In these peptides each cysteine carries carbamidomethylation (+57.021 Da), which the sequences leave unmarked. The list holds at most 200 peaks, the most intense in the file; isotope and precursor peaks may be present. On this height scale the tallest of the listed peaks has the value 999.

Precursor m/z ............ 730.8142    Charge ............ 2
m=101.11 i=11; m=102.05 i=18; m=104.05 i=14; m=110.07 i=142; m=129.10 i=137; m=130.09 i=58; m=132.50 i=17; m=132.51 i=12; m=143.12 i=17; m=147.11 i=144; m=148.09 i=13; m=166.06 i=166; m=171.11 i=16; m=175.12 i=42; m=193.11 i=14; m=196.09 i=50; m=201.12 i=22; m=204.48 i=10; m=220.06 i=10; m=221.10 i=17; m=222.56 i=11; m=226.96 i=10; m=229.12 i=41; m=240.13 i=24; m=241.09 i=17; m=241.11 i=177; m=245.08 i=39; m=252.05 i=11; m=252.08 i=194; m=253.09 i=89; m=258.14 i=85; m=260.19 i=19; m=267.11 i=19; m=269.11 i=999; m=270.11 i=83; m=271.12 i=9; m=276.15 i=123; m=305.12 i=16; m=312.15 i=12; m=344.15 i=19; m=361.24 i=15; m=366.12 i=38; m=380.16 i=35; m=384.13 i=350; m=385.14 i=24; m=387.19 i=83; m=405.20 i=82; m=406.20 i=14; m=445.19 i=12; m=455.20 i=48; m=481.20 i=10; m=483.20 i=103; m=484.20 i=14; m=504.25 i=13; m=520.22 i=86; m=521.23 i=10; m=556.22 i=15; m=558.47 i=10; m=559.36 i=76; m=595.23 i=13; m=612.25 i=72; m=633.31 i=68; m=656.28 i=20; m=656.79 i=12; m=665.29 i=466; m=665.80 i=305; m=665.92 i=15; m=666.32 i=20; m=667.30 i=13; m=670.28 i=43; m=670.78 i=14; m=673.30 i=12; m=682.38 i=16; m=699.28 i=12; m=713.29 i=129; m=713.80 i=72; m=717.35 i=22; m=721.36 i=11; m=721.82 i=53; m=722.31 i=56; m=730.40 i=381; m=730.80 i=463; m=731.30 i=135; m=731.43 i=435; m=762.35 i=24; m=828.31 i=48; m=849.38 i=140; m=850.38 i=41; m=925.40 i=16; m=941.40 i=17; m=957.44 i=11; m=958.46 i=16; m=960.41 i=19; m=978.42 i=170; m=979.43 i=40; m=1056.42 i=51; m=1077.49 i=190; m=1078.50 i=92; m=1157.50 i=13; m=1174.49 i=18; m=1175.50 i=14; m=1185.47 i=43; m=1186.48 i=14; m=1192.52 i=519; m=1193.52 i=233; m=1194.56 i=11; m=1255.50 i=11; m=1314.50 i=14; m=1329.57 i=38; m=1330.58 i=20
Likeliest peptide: MHDVESELDEEK (prob. 99%)
Molecular formula: C59H93N15O26S
Precursor error: +0.1 ppm
Bonds covered: 11 of 11
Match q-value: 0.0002
Protein: Paramyosin (PSYICH_LOCUS13448, A0A9P0GES1)
Position in protein: 748-759
Taxon: Psylliodes chrysocephalus
Residues the ladder does not order: none
Assignments: [(269.11, "b2"), (1192.52, "y10"), (665.29, "y11^2"), (384.13, "b3"), (665.80, "y11^2 isotope"), (1193.52, "y10 isotope"), (1077.49, "y9"), (241.11, "a2"), (978.42, "y8"), (147.11, "y1"), (110.07, "H immonium"), (849.38, "y7"), (129.10, "y1-H2O"), (276.15, "y2"), (483.20, "b4"), (1078.50, "y9 isotope"), (253.09, "int HD"), (520.22, "y4"), (258.14, "y2-H2O"), (387.19, "y3-H2O"), (270.11, "b2 isotope"), (405.20, "y3"), (612.25, "b5"), (633.31, "y5"), (130.09, "y1-NH3"), (722.31, "prec-H2O^2 isotope"), (721.82, "prec-H2O^2"), (1056.42, "b9"), (828.31, "b7"), (455.20, "a4"), (1185.47, "b10"), (229.12, "int VE"), (850.38, "y7 isotope"), (979.43, "y8 isotope"), (245.08, "int DE"), (366.12, "b3-H2O"), (1329.57, "y11"), (385.14, "b3 isotope"), (762.35, "y6"), (201.12, "int VE-CO"), (656.28, "y11-H2O^2"), (1330.58, "y11 isotope"), (960.41, "y8-H2O"), (344.15, "int DVE"), (102.05, "E immonium"), (941.40, "b8"), (1186.48, "b10 isotope"), (1314.50, "b11"), (104.05, "M immonium"), (484.20, "b4 isotope"), (406.20, "y3 isotope"), (699.28, "b6"), (656.79, "y11-H2O^2 isotope"), (445.19, "int VESE"), (101.11, "K immonium"), (481.20, "y8-NH3^2"), (521.23, "y4 isotope")]

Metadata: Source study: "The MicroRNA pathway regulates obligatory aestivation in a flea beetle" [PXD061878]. Species: Psylliodes chrysocephalus. The peptides come from proteins digested with trypsin. The mass spectrometer used was Q Exactive, with HCD as the fragmentation method.